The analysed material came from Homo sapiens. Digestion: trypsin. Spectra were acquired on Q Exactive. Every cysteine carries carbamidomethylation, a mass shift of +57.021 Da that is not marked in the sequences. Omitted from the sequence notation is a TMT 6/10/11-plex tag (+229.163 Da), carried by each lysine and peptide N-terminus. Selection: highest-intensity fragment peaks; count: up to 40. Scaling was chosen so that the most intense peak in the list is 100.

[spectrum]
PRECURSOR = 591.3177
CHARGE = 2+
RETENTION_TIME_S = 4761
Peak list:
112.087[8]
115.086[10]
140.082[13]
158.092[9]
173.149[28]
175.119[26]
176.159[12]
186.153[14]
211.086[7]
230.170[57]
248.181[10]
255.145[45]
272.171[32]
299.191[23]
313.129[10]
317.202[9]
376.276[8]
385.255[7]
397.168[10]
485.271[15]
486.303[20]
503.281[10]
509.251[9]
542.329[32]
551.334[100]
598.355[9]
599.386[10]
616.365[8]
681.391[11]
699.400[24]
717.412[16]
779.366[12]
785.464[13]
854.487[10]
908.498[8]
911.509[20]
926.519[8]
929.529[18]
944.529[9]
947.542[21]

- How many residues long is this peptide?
  7 residues long.

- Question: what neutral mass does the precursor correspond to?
  1180.621 Da, calculated as (m/z − 1.00728) × 2.

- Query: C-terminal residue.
  Arginine [R].

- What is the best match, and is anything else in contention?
  * S(ph)WITIPR (confidence 0.99)

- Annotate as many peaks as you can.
  y(1) 175.119; y(2) 272.171; y(3) 385.255; y(4) 486.303; y(5) 599.386; y(6) 785.464; b(1) 397.168; y(1)-NH3 158.092; y(2)-NH3 255.145; b(2)-H3PO4 485.271; b(3)-H3PO4 598.355; b(4)-H3PO4 699.400; b(4)-H2O 779.366; precursor-H3PO4^2 542.329; imm R-NH3 112.087; whole tag 230.170